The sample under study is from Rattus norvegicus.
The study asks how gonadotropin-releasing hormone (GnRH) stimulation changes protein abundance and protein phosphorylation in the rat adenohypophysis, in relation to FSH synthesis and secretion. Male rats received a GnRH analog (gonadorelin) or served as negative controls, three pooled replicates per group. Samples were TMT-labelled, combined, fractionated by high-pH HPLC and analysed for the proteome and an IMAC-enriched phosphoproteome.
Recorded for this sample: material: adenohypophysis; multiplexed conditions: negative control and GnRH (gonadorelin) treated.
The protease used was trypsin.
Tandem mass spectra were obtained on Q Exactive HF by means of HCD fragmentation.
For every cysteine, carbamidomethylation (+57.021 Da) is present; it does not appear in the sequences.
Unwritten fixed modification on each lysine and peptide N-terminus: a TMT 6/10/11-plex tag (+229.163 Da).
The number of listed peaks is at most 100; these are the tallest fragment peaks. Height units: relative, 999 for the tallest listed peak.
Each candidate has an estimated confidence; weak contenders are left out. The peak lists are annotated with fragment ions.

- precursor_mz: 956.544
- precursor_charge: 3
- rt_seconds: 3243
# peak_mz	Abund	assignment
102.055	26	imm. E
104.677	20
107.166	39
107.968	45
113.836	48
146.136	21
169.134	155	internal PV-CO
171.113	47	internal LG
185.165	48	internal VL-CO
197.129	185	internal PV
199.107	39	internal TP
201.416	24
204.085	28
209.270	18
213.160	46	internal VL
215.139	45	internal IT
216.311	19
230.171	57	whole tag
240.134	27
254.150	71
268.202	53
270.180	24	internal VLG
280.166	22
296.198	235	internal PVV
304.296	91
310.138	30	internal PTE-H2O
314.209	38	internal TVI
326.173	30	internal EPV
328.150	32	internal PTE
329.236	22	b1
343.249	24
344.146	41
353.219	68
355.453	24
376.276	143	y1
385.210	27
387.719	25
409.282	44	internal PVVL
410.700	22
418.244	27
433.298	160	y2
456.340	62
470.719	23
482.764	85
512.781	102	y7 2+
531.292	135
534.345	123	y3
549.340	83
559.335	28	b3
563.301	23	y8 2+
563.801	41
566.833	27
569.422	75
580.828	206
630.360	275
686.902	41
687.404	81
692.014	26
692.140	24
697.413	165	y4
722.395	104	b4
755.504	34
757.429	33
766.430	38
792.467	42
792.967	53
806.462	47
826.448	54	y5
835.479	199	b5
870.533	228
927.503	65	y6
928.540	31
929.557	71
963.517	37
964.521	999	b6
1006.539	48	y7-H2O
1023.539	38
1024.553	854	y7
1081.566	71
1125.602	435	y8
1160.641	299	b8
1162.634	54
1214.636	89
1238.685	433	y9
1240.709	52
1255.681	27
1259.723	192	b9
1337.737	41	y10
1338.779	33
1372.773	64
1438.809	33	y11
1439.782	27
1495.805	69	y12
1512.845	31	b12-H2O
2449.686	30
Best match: VTEYLEPVVLGTVITPTEYTGK, very strong
Modified residues: only the fixed ones | Chemical formula: C127[13C]8H217N25[15N]2O40 | Matched intensity: 65% | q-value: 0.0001 | Taxon: Rattus norvegicus